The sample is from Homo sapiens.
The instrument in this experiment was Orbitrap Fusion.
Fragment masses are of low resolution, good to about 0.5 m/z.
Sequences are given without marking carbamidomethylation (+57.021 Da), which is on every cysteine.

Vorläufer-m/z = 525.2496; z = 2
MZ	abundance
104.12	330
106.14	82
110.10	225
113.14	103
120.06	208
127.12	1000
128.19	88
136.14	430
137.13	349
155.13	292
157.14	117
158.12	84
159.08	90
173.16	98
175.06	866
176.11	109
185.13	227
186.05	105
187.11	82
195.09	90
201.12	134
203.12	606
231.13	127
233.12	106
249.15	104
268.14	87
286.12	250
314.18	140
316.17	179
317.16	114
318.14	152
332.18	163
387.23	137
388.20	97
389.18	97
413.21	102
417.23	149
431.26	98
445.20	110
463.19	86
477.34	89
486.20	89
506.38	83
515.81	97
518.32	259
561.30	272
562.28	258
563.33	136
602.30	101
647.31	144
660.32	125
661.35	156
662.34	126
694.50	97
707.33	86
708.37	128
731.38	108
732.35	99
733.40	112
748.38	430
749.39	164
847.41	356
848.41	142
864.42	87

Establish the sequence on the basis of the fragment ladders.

Precursor m/z 525.2496, charge 2+, neutral mass 1048.485 Da.

y series, read from the C-terminus, starting from water plus a proton (19.018):
y ion 155.13: +136.11 = a gap (residues unknown)
y ion 286.12: +130.99 = M
y ion 417.23: +131.11 = M
y ion 518.32: +101.09 = T
y ion 647.31: +128.99 = E
y ion 748.38: +101.07 = T
y ion 847.41: +99.03 = V
Step from the final y ion to the whole peptide (MH+): 202.08 = perhaps A + M, or D + S, or T + T (order unknown)

Combined: (202.08 Da)VTETMM(136.11 Da). These steps give only the mass of each gap.

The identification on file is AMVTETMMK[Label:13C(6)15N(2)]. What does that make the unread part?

The gap of 202.08 is AM, calculated 202.078.
The gap of 136.11 is K[Label:13C(6)15N(2)], calculated 136.109.
Peptide mass: 1048.485 Da (calculated).

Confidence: 99%
Peak annotations: 175.06 a2; 203.12 b2; 748.38 y6; 847.41 y7; 104.12 immonium M; 155.13 y1; 518.32 y4; 286.12 y2; 185.13 b2-H2O; 749.39 y6 isotope; 417.23 y3; 647.31 y5; 848.41 y7 isotope; 731.38 y6-NH3; 268.14 y2-H2O